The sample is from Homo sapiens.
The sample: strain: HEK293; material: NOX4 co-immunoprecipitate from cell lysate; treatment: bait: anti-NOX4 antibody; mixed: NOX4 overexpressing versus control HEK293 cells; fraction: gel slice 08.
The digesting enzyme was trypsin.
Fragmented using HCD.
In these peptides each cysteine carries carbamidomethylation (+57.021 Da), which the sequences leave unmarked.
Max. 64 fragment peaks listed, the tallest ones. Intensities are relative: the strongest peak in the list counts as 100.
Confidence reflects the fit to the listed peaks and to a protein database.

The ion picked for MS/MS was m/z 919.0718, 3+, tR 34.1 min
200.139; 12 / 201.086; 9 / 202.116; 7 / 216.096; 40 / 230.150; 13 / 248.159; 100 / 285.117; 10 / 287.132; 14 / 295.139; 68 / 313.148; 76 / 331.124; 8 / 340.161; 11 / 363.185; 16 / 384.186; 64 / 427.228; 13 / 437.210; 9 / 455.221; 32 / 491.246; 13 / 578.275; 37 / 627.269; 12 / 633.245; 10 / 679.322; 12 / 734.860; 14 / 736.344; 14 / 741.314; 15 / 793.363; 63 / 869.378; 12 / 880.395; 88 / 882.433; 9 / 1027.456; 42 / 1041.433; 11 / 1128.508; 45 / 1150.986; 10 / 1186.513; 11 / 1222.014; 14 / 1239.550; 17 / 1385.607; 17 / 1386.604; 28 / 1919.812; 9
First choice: PSQAAGDNQGDEAKEQTFSGGTSQDTK selected as M+1
Probability: 0.90
Modifications: none | Molecular formula: C110H172N34O49 | Protein match: Thyroid hormone receptor-associated protein 3 (THRAP3, Q9Y2W1) | Location: 189-215 | Species: Homo sapiens | Observed mass: 2754.194 Da (M+1 peak)
Peak identities: 200.139 (int AK) | 201.086 (int EA) | 216.096 (int SQ) | 230.150 (y2-H2O+) | 248.159 (y2+) | 287.132 (int SQA) | 295.139 (b3-H2O+) | 313.148 (b3+) | 331.124 (int SQD) | 340.161 (y6++) | 363.185 (y3+) | 384.186 (b4+) | 427.228 (a5+) | 437.210 (b5-H2O+) | 455.221 (b5+) | 491.246 (y4+) | 578.275 (y5+) | 627.269 (b7+) | 679.322 (y6+) | 736.344 (y7+) | 741.314 (b8+) | 793.363 (y8+) | 869.378 (b9+) | 880.395 (y9+) | 1027.456 (y10+) | 1128.508 (y11+) | 1239.550 (y12-NH3+) | 1385.607 (y13+) | 1386.604 (y13+ iso1)